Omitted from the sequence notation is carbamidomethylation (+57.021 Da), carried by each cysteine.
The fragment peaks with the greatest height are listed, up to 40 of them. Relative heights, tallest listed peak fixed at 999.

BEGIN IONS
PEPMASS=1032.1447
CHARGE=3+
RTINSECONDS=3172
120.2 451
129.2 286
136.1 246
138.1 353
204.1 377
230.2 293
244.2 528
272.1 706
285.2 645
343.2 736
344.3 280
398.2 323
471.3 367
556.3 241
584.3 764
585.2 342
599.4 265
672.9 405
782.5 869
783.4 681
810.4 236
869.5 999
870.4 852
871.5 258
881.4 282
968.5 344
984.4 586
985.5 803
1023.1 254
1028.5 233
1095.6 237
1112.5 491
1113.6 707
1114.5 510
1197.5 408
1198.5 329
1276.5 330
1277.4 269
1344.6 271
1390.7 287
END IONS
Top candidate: FHLGEPEASTQFMTQNYQDSPTLQ(deam)APR
Match probability: 40%
Runners-up: FHLGEPEASTQFMTQNYQ(deam)DSPTLQAPR - 30%; FHLGEPEASTQFMTQN(deam)YQDSPTLQAPR - 5%; something unlisted - 25%
The site of the modification is ambiguous.
Fragment assignments for the leading candidate:
- imm. F, 120.2
- imm. Y, 136.1
- y2, 272.1
- b2, 285.2
- y3, 343.2
- b3, 398.2
- a5, 556.3
- b5, 584.3
- b5 isotope, 585.2
- b11++, 599.4
- b12++, 672.9
- y7, 783.4
- b7 or y14++, 810.4
- y8, 870.4
- y8 isotope, 871.5
- b8, 881.4
- b9, 968.5
- y9, 985.5
- y10-H2O, 1095.6
- y10, 1113.6
- y10 isotope, 1114.5
- b11, 1197.5
- b11 isotope, 1198.5
- y11, 1276.5
- y11 isotope, 1277.4
- b12, 1344.6
- y12, 1390.7

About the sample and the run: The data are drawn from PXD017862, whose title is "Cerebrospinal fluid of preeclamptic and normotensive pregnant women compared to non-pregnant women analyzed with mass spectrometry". Sample from Homo sapiens. Conditions of this sample: material: cerebrospinal fluid; clinical group: non-pregnant. Proteolysis: trypsin. Acquired on Orbitrap Fusion Lumos with HCD. Fragment m/z values are accurate only to about 0.5.